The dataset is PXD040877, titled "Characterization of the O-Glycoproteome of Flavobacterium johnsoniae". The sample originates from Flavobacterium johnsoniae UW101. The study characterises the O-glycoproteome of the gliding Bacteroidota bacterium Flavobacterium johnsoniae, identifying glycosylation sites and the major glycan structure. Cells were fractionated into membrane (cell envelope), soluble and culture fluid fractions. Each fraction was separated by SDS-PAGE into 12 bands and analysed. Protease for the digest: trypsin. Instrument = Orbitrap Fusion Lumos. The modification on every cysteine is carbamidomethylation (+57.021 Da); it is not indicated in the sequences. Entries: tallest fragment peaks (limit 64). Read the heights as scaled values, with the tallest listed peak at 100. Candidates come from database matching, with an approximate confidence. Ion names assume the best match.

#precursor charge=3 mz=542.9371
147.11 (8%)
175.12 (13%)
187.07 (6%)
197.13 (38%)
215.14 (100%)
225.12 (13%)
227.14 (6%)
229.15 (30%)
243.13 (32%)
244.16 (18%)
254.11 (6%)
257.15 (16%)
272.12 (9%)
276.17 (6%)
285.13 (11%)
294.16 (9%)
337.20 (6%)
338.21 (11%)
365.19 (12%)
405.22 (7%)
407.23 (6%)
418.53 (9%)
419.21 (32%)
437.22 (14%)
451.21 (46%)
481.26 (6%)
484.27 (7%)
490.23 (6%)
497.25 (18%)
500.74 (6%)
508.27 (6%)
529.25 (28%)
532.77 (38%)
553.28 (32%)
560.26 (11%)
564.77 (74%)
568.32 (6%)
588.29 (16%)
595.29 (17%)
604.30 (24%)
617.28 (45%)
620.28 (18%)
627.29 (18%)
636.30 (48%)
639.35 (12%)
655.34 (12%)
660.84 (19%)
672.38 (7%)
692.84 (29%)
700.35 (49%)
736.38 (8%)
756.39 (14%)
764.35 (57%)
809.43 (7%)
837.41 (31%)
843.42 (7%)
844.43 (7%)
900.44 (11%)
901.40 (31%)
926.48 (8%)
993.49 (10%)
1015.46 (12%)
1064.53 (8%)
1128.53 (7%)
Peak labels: 175.12 = y1 | 276.17 = y2 | 560.26 = y4 | 617.28 = y5 | 764.35 = y6 | 901.40 = y7 | 451.21 = y7^2+ | 500.74 = y8^2+ | 529.25 = y9^2+ | 1128.53 = y10 | 564.77 = y10^2+ | 636.30 = y11^2+ | 692.84 = y12^2+ | 243.13 = b2 | 272.12 = y4-NH3^2+ | 553.28 = y5-CH4SO | 700.35 = y6-CH4SO | 837.41 = y7-CH4SO | 419.21 = y7-CH4SO^2+ | 993.49 = y9-CH4SO | 497.25 = y9-CH4SO^2+ | 1064.53 = y10-CH4SO | 532.77 = y10-CH4SO^2+ | 604.30 = y11-CH4SO^2+ | 627.29 = y11-H2O^2+ | 660.84 = y12-CH4SO^2+ | 225.12 = b2-H2O | 338.21 = b3-H2O | 481.26 = b4-H2O | 215.14 = a2 | 229.15 = LE[+14.0157]-CO internal | 257.15 = LE[+14.0157] internal | 285.13 = HF internal | 294.16 = GVH internal | 365.19 = AGVH internal
Peptide call: ELLE[+14.0157]AGVHFGHM[+15.9949]TR (strong)
PTMs: methylation on E4 and oxidation on M12
Formula: C71H111N21O21S
Error: -5.5 ppm
Cleavages seen: 11 of 13
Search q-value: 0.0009
Taxon: Flavobacterium johnsoniae